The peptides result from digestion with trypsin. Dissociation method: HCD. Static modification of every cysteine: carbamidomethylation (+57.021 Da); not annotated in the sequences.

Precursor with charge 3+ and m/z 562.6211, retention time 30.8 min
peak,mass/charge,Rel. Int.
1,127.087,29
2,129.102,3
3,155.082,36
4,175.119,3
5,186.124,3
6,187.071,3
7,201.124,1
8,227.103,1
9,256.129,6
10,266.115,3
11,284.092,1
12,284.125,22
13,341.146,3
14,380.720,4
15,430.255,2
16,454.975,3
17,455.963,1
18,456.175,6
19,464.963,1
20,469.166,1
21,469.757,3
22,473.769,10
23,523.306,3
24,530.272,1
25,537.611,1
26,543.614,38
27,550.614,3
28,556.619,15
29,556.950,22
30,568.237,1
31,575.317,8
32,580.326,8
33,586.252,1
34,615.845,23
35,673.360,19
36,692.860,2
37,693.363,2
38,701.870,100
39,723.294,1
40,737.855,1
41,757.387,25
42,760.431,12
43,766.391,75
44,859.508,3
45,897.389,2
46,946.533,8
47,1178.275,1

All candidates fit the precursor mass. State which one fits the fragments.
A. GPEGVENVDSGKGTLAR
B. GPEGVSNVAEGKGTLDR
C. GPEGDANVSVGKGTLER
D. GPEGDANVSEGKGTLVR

Result: C, GPEGDANVSVGKGTLER. Matched b and y fragment ions: 8 for A, 7 for B, 18 for C and 15 for D.

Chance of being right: 99%
Fragment ions: 175.119 is y1, 575.317 is y5, 760.431 is y7, 380.720 is y7(2+), 859.508 is y8, 430.255 is y8(2+), 946.533 is y9, 473.769 is y9(2+), 523.306 is y10(2+), 580.326 is y11(2+), 615.845 is y12(2+), 673.360 is y13(2+), 701.870 is y14(2+), 766.391 is y15(2+), 543.614 is y16(3+), 155.082 is b2, 284.125 is b3, 341.146 is b4, 456.175 is b5, 692.860 is y14-H2O(2+), 693.363 is y14-NH3(2+), 757.387 is y15-H2O(2+), 266.115 is b3-H2O, 723.294 is b8-NH3, 127.087 is a2, 256.129 is a3, 556.619 is prec-H2O(3+), 556.950 is prec-NH3(3+), 186.124 is int. GK, 187.071 is int. EG, 227.103 is int. PE